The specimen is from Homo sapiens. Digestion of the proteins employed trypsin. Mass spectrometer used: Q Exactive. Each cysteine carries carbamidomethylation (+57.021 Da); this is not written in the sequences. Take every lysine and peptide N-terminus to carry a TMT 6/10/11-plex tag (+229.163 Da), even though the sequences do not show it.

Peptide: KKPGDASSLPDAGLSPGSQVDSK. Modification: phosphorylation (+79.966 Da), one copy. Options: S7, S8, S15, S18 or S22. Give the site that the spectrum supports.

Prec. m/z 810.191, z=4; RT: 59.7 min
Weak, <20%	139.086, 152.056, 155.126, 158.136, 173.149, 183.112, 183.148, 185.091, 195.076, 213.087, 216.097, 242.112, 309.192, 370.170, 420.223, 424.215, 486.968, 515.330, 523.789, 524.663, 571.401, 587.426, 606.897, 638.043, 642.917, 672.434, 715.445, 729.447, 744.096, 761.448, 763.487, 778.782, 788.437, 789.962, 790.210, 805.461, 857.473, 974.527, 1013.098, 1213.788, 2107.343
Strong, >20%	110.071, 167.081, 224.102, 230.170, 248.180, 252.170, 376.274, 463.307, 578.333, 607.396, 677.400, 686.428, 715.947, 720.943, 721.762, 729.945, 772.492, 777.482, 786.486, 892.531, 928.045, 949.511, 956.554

KKPGDASSLPDAGLS(ph)PGSQVDSK, modified at S15. Putting the modification on S15 matches y8++ at 523.789 and y7 at 949.511; putting it on S18 does not. ion(s): b8++ at 729.945, b9++ at 786.486 and b11++ at 892.531 | fits: S15 | does not fit: S8. With the modification on S15 there is a fit to y2 at 463.307, y3 at 578.333 and y4 at 677.400; with it on S22 there is not.

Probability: 99%
Fragment matches: 230.170 -> intact tag | 578.333 -> y3 | 463.307 -> y2 | 607.396 -> b5++ | 892.531 -> b11++ | 677.400 -> y4 | 786.486 -> b9++ | 729.945 -> b8++ | 956.554 -> b13++ | 928.045 -> b12++ | 686.428 -> b7++ | 949.511 -> y7 | 224.102 -> int. PGS-H2O | 376.274 -> y1 | 777.482 -> b9-H2O++ | 720.943 -> b8-H2O++ | 523.789 -> y8++ | 788.437 -> y5-NH3 | 213.087 -> int. PD | 242.112 -> int. PGS | 805.461 -> y5 | 1013.098 -> b14++ | 587.426 -> b1 | 642.917 -> b6++ | 486.968 -> b8+++ | 370.170 -> int. PGSQ | 1213.788 -> b5 | 638.043 -> b13+++ | 185.091 -> int. PD-CO | 216.097 -> int. SQ | 524.663 -> b9+++